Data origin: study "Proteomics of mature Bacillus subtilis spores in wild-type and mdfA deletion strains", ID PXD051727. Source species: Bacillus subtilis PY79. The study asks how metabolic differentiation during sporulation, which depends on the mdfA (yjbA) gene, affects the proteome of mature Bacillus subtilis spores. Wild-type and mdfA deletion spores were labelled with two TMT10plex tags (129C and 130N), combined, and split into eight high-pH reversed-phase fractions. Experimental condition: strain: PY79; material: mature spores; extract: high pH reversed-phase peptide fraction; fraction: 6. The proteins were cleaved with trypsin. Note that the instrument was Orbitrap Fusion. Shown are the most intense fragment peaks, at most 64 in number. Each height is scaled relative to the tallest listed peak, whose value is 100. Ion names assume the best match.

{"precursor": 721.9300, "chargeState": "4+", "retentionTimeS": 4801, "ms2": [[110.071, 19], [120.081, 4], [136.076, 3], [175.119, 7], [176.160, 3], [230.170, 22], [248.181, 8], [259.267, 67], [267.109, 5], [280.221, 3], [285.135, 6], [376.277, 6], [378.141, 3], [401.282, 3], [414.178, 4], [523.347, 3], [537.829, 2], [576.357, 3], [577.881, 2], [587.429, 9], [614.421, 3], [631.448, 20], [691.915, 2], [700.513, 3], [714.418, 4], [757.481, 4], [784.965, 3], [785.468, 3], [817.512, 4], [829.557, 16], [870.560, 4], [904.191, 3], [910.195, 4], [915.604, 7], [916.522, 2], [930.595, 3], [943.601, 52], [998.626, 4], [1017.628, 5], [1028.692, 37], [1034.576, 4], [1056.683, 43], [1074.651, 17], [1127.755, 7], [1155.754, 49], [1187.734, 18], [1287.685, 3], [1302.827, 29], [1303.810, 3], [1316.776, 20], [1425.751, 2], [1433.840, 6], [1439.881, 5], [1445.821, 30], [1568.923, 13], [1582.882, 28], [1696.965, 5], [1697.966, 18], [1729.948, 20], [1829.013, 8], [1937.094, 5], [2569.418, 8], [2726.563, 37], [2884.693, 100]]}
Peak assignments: y1 +R = 175.119; y3 +K(+229.16)V = 631.448; y5 +AD = 817.512; y6 +L = 930.595; y7 +S = 1017.628; y8 +G = 1074.651; y8(2+) = 537.829; y9 +L = 1187.734; y10 +E = 1316.776; y11 +E = 1445.821; y12 +H = 1582.882; y13 +F = 1729.948; y14 +V = 1829.013; b1 +(+229.16)-K(+229.16) = 587.429; b2 +L = 700.513; b3 +E = 829.557; b4 +N = 943.601; b5 +I = 1056.683; b6 +V = 1155.754; b7 +F = 1302.827; b8 +H = 1439.881; b9 +E = 1568.923; b9(2+) = 784.965; b10 +E = 1697.966; b18(3+) = 904.191; y3-NH3 = 614.421; b13-H2O = 1937.094; a4 = 915.604; a5 = 1028.692; a6 = 1127.755; parent = 2884.693; internal HE = 267.109; internal FH = 285.135; internal FHE = 414.178; H immonium = 110.071; F immonium = 120.081; intact tag = 230.170; b9(2+) iso1 = 785.468
Peptide call: (+229.16)-K(+229.16)LENIVFHEELGSLADK(+229.16)VR (prob. 99%)
Modifications: a TMT 6/10/11-plex tag on the N-terminus, a TMT 6/10/11-plex tag on K1 and a TMT 6/10/11-plex tag on K17; Formula: C122[13C]12H221N30[15N]3O36; Error: +4.1 ppm; Share of listed intensity explained: 77%; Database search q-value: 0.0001; Source protein: Glycine--tRNA ligase beta subunit (glyS, P54381); Location: 345-363; Protein's organism: Bacillus subtilis; Neutral mass: 2883.691 Da